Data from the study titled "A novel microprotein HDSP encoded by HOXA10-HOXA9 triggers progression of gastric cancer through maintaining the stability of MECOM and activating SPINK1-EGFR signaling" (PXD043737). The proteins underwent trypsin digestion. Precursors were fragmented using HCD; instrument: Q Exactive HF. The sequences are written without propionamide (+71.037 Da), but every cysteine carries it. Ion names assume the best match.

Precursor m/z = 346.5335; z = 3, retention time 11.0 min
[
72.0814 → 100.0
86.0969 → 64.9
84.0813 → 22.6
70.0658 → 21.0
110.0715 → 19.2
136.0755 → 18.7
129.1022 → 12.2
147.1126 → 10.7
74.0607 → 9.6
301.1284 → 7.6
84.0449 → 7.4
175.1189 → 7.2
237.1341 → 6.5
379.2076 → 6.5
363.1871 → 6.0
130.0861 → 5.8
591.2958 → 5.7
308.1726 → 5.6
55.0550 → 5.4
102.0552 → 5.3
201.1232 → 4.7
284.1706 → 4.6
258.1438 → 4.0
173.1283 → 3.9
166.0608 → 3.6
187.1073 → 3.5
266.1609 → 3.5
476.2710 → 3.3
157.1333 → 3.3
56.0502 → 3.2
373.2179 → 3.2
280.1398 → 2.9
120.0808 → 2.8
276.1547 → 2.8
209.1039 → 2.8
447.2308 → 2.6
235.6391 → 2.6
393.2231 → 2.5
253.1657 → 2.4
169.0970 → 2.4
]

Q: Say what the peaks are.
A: y_1 at 147.1126; y_1^2 at 74.0607; y_2 at 284.1706; y_3 at 447.2308; b_2 at 237.1341; b_3 at 308.1726; b_4 at 379.2076; y_1-H2O at 129.1022; y_1-NH3 at 130.0861; y_2-H2O at 266.1609; int(HA) at 209.1039; int(HAA) at 280.1398; int(YH) at 301.1284; int(HAAL) at 393.2231; immonium V at 72.0814; immonium K-NH3 at 84.0813; immonium L/I at 86.0969; immonium H at 110.0715; immonium Y at 136.0755

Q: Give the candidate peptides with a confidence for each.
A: VHAALVYHK
P(correct): 99%

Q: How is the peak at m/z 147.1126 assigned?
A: Peak m/z 147.1126 -> y_1: the last residue (K), charge 1+.

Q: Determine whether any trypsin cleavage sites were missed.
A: No missed sites.

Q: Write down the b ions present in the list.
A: b2, b3 and b4.

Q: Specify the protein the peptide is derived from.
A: Nuclear inhibitor of protein phosphatase 1 (PPP1R8, Q12972), residues 70 to 78.